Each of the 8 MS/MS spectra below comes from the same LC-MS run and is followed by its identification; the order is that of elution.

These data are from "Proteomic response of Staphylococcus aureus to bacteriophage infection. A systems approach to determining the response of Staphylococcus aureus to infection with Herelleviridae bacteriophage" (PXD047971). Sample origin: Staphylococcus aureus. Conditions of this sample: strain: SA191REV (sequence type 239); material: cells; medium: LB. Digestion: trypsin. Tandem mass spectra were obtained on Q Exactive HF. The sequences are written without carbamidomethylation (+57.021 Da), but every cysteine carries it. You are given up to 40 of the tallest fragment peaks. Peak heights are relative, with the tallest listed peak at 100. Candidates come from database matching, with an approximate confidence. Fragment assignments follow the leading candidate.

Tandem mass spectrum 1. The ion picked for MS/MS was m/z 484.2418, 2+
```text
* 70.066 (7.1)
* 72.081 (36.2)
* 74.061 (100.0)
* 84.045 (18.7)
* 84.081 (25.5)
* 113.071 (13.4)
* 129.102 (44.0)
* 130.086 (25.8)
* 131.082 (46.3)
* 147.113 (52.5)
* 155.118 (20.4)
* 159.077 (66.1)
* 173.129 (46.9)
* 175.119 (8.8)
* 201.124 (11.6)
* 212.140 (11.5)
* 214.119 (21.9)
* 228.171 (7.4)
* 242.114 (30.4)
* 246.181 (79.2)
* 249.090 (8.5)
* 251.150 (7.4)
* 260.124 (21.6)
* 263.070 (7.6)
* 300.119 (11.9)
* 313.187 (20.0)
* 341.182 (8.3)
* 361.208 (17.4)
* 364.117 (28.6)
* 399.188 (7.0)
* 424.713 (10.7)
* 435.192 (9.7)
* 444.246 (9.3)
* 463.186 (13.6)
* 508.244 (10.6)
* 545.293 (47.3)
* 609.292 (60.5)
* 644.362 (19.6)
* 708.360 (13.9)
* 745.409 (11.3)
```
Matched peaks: y(1) +K (147.113), y(2) +V (246.181), y(3) +D (361.208), y(4) +M(+15.99) (508.244), y(5) +T (609.292), y(6) +V (708.360), b(2) +TG (159.077), b(3) +T (260.124), y(1)-H2O (129.102), y(1)-NH3 (130.086), y(2)-H2O (228.171), y(4)-CH4SO (444.246), y(5)-CH4SO (545.293), y(6)-CH4SO (644.362), y(7)-CH4SO (745.409), y(8)-H2O^2+ (424.713), b(3)-H2O (242.114), b(4)-H2O (341.182), a(1) (74.061), a(2) (131.082), internal TV-CO (173.129), internal TV (201.124), internal TM(+15.99) (249.090), internal M(+15.99)D (263.070), internal TM(+15.99)D (364.117), internal VTM(+15.99)D (463.186), immonium V (72.081), immonium K-NH3 (84.081)
Peptide: TGTVTM(+15.99)DVK
Match probability: 0.99
Precursor mass error: -0.2 ppm
Intensity explained: 85%
Bond coverage: 7 of 8

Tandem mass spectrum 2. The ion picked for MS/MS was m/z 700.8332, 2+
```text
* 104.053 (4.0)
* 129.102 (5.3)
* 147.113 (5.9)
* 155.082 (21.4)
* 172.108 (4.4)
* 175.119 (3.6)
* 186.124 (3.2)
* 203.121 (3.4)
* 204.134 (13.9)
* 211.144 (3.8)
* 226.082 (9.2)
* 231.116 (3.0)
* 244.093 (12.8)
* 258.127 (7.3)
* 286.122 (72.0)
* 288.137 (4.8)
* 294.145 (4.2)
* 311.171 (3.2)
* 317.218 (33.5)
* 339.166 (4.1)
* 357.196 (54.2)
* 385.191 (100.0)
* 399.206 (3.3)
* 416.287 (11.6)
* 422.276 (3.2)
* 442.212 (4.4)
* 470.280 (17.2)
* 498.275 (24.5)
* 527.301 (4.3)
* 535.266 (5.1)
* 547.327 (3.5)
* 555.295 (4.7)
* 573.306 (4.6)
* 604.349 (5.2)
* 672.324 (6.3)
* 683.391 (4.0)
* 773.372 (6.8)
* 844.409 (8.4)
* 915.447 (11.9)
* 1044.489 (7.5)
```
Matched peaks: y(1) +R (175.119), y(4) +CVT (535.266), y(5) +H (672.324), y(6) +T (773.372), y(7) +A (844.409), y(8) +A (915.447), y(9) +E (1044.489), b(2) +EN (244.093), b(2)-H2O (226.082), b(3)-H2O (339.166)
Peptide: ENLEAATHCVTR
Match probability: 0.90
Precursor mass error: +0.3 ppm
Intensity explained: 15%
Bond coverage: 8 of 11

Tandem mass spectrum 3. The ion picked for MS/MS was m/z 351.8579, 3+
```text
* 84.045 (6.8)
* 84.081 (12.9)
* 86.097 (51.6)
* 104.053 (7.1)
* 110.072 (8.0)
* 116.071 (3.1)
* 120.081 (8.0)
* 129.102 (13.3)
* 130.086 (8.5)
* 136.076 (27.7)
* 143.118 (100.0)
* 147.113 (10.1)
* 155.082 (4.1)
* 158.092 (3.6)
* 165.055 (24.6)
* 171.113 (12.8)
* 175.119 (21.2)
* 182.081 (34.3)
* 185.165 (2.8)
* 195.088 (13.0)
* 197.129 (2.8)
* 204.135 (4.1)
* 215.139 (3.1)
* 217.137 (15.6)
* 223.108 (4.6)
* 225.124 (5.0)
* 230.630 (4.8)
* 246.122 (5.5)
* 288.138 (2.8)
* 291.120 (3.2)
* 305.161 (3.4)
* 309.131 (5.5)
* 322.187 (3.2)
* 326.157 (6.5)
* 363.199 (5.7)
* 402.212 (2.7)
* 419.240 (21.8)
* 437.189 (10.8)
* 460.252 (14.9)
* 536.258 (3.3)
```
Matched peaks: y(1) +R (175.119), y(2) +F (322.187), y(3) +P (419.240), b(2) +GH (195.088), b(3) +N (309.131), b(4) +Q (437.189), b(5) +V (536.258), y(1)-NH3 (158.092), y(2)-NH3 (305.161), y(3)-NH3 (402.212), b(3)-H2O (291.120), immonium Q-NH3 (84.045), immonium H (110.072), immonium F (120.081)
Peptide: GHNQVVPFR
Match probability: 0.99
Precursor mass error: +0.3 ppm
Intensity explained: 23%
Bond coverage: 7 of 8

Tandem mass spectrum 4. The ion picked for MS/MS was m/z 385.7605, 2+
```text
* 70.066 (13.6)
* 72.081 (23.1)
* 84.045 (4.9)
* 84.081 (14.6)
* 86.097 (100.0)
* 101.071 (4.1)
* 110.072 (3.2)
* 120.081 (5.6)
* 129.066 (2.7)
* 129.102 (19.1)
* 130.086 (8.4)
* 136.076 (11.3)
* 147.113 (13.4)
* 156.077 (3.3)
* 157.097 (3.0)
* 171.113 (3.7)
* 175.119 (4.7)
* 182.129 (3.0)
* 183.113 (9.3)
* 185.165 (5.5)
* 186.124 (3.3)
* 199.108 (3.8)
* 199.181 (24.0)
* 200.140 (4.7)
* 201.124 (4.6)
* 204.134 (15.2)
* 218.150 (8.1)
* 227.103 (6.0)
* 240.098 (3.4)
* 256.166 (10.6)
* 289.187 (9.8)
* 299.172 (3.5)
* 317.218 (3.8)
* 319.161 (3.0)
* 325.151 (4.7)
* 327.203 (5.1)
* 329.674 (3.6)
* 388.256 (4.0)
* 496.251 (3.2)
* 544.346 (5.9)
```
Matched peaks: y(1) +K (147.113), y(2) +A (218.150), y(3) +A (289.187), y(4) +V (388.256), y(6) +GV (544.346), y(1)-H2O (129.102), y(1)-NH3 (130.086), y(2)-H2O (200.140), y(2)-NH3 (201.124), a(2) (199.181), internal GV (157.097), internal IG (171.113), internal GVV (256.166), internal GVVA (327.203), immonium V (72.081), immonium K-NH3 (84.081), immonium L/I (86.097)
Peptide: LIGVVAAK
Match probability: 0.99
Precursor mass error: +0.4 ppm
Intensity explained: 68%
Bond coverage: 5 of 7

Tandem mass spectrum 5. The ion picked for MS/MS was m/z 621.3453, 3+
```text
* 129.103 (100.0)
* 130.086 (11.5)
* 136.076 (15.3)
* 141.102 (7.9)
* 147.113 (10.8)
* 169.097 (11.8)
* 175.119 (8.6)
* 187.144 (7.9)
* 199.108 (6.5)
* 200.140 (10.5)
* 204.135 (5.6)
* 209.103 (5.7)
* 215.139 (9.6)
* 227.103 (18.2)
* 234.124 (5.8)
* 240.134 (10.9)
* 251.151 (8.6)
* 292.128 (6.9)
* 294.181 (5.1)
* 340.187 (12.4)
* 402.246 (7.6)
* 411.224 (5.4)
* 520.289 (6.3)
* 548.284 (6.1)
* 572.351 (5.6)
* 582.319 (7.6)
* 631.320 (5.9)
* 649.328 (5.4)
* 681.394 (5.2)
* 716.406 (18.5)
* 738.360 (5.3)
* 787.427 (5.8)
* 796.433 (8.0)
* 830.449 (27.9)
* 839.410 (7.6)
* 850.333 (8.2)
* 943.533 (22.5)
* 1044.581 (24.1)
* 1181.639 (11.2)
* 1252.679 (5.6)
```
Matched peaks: y(1) +R (175.119), y(4) +AVG (402.246), y(6) +GL (572.351), y(8) +GS (716.406), y(9) +N (830.449), y(10) +L (943.533), y(11) +T (1044.581), y(12) +H (1181.639), y(13) +A (1252.679), y(16)^2+ +PEL (796.433), b(7) (681.394), y(12)-H2O^2+ (582.319), y(16)-H2O^2+ (787.427), b(5)-H2O^2+ (240.134), internal PEL (340.187), internal PELA (411.224), internal PELAH (548.284), internal PELAHT (649.328)
Peptide: AAKPELAHTLNGSGLAVGR
Match probability: 0.99
Precursor mass error: -1.6 ppm
Intensity explained: 41%
Bond coverage: 10 of 18

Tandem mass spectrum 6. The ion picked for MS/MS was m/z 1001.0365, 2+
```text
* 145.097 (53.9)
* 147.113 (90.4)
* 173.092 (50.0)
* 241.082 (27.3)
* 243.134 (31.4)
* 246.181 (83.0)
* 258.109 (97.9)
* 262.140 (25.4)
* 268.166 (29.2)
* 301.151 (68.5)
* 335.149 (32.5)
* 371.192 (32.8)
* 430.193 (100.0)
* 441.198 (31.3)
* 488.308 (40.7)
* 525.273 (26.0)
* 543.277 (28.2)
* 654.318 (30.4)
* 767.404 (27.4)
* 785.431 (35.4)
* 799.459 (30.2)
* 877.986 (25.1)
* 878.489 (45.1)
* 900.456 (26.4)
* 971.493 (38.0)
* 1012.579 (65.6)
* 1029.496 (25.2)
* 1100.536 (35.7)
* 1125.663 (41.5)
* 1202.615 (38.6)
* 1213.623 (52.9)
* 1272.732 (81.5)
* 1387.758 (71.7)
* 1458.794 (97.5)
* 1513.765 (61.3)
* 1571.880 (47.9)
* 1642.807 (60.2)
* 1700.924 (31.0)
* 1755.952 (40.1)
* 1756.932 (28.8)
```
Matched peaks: y(1) +K (147.113), y(2) +V (246.181), y(4) +EI (488.308), y(7) +PVD (799.459), y(9) +GR (1012.579), y(10) +L (1125.663), y(11) +F (1272.732), y(12) +D (1387.758), y(13) +A (1458.794), y(14) +L (1571.880), y(15) +E (1700.924), b(2) +TA (173.092), b(3) +Q (301.151), b(4) +E (430.193), b(5) +L (543.277), b(11) (1202.615), b(14) +PVD (1513.765), b(15) +E (1642.807), b(5)-H2O (525.273), b(10)-NH3 (1029.496), a(2) (145.097), internal EL (243.134), internal QE (258.109), internal QEL (371.192), internal PVDE (441.198)
Peptide: TAQELADFLGRPVDEIVK
Match probability: 0.99
Precursor mass error: +0.3 ppm
Intensity explained: 74%
Bond coverage: 13 of 17

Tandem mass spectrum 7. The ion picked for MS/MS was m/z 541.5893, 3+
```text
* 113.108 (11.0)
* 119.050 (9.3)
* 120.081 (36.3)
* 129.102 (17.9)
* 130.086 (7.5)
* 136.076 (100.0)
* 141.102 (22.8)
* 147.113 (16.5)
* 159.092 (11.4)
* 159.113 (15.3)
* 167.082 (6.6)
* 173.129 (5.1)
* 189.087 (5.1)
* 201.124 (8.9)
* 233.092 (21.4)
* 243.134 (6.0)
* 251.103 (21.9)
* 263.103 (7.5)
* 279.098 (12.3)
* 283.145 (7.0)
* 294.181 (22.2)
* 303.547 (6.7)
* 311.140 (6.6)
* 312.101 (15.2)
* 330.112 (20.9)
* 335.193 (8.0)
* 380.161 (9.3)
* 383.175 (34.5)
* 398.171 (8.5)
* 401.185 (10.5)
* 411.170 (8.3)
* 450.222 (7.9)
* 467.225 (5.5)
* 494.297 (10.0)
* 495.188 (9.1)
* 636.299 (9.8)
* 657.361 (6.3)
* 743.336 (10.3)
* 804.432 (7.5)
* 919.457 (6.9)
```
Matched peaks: y(1) +K (147.113), y(3) +TS (335.193), y(4) +D (450.222), y(5) +W (636.299), b(4) (467.225), b(6) +FE (743.336), y(1)-H2O (129.102), y(1)-NH3 (130.086), a(2) (189.087), immonium F (120.081)
Peptide: DTLHFEMLWDTSK
Match probability: 0.99
Precursor mass error: +0.9 ppm
Intensity explained: 22%
Bond coverage: 6 of 12
Likely interfering peptide: YDFYSIFK/2 at m/z 541.76, with b(2) (279.098), y(2) (294.181), y(4) (494.297), y(5) (657.361), y(6) (804.432), y(7) (919.457)

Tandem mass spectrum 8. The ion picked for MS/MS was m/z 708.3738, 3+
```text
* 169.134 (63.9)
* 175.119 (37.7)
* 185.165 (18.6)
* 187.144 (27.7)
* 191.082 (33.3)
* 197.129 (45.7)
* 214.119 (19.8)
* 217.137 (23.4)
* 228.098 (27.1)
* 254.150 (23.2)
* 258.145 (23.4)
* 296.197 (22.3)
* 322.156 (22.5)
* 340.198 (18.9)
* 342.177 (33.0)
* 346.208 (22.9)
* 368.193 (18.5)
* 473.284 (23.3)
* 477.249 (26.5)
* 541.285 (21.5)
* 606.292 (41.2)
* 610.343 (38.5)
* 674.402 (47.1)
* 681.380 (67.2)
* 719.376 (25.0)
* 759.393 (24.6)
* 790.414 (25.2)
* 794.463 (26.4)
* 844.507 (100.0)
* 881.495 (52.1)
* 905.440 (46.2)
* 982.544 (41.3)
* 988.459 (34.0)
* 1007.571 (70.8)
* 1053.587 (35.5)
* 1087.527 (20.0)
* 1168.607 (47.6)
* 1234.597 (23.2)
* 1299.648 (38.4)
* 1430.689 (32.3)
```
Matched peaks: y(1) +R (175.119), y(4) +QGL (473.284), y(5) +H (610.343), y(6) +A (681.380), y(7) +I (794.463), y(8) +S (881.495), y(9) +T (982.544), y(10) +A (1053.587), y(11) +D (1168.607), y(12) +M (1299.648), y(13) +M (1430.689), internal GPV (254.150), internal PVV (296.197)
Peptide: LGGGPVVIMMDATSIAHQGLR
Match probability: 0.99
Precursor mass error: -1.5 ppm
Intensity explained: 35%
Bond coverage: 11 of 20
Likely interfering peptide: YWASLGDVFVNDAFGTAHR/3 at m/z 709.34, with y(5) (541.285), y(7) (759.393), y(9) (988.459), y(10) (1087.527), y(11) (1234.597)